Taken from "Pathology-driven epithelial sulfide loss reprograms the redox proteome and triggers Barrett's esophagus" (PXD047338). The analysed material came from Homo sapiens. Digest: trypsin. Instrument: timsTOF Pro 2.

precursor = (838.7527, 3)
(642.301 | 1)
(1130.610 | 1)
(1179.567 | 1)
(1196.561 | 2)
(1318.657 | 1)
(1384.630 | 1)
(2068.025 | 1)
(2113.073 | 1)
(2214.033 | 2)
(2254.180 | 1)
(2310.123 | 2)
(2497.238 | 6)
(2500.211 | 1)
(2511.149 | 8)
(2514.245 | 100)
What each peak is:
1130.610	y12
1318.657	y14 +ST
2113.073	y21
1196.561	b10
642.301	b11 2+ +S
1384.630	b12 +T
2310.123	y23-H2O
2514.245	p
Shortlist: {"WNTEDKVSHVSTGGGASLELLEGK": "uncertain"}
Observed mass: 2513.236 Da